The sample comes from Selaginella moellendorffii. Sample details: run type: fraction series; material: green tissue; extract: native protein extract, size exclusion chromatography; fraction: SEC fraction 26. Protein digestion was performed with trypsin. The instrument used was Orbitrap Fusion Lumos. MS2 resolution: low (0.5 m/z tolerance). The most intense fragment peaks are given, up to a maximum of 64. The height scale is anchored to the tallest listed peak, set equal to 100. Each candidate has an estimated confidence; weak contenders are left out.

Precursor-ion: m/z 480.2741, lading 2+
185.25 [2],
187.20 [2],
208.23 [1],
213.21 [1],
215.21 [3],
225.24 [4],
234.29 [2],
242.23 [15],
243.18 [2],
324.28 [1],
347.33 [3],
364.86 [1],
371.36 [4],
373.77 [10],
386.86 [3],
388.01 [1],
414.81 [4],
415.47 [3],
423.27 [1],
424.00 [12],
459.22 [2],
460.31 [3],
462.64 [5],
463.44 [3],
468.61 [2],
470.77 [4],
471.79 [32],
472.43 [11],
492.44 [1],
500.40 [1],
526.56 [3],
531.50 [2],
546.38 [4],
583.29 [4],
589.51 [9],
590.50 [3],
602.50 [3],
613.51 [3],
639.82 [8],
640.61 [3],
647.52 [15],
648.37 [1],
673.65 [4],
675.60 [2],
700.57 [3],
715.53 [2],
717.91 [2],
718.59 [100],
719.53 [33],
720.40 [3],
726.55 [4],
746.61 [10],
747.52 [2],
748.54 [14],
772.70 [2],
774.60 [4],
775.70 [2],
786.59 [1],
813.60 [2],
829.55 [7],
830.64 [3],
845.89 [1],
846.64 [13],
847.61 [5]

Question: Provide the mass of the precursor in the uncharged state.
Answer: 958.534 Da, obtained as 2 × (m/z − 1.00728).

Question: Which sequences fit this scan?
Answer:
1. IQEEIISK, 0.99

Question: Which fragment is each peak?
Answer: 234.29 is y2, 347.33 is y3, 589.51 is y5, 718.59 is y6, 846.64 is y7, 424.00 is y7(2+), 242.23 is b2, 371.36 is b3, 500.40 is b4, 613.51 is b5, 726.55 is b6, 813.60 is b7, 700.57 is y6-H2O, 829.55 is y7-NH3, 225.24 is b2-NH3, 590.50 is y5+i, 719.53 is y6+i, 830.64 is y7-NH3+i, 847.61 is y7+i